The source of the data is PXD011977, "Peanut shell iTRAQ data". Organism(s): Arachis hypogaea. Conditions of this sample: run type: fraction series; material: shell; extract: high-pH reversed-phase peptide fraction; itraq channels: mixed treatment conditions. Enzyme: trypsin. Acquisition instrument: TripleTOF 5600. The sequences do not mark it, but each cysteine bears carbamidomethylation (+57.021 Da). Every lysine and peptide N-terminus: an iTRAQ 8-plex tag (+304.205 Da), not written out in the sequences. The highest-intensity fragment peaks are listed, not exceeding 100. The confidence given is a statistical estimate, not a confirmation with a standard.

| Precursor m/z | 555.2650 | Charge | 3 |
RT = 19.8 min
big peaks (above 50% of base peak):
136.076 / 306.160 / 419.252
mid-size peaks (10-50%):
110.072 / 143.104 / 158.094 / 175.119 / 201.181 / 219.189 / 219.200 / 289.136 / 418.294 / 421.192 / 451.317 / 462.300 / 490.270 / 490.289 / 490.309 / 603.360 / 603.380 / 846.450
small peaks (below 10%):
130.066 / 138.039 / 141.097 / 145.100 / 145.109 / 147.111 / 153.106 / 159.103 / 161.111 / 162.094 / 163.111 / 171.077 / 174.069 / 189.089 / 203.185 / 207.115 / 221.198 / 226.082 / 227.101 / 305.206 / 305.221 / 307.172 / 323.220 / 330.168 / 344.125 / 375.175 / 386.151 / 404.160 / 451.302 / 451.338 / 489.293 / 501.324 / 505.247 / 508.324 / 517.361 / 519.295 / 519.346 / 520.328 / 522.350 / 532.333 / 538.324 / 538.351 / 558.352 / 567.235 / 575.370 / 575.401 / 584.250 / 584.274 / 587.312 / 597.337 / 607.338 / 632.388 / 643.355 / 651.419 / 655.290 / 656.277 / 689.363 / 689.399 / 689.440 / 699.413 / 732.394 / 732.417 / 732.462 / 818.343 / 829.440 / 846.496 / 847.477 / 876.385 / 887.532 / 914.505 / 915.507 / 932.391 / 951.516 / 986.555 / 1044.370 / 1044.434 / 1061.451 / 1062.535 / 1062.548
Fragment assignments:
| m/z | ion |
|---|---|
| 175.12 | y1 +R |
| 306.16 | y2 +M |
| 421.19 | y3 +N(deam) |
| 584.25 | y4 +Y |
| 655.29 | y5 +A |
| 818.34 | y6 +Y |
| 932.39 | y7 +N |
| 1061.45 | y8 +E |
| 419.25 | b1 +N |
| 490.29 | b2 +A |
| 603.38 | b3 +L |
| 732.42 | b4 +E |
| 846.45 | b5 +N |
| 158.09 | y1-17 |
| 289.14 | y2-17 |
| 404.16 | y3-17 |
| 567.24 | y4-17 |
| 1044.43 | y8-17 |
| 829.44 | b5-17 |
| 1062.55 | b7-18 |
| 462.30 | a2 |
| 575.37 | a3 |
| 136.08 | imm(Y) |
Shortlist:
  NALENYAYN(deam)MR [almost certain]
Molecular formula: C65[13C]7H110N19[15N]O23S
Calculated monoisotopic mass: 1662.7979 Da
Intensity explained: 50%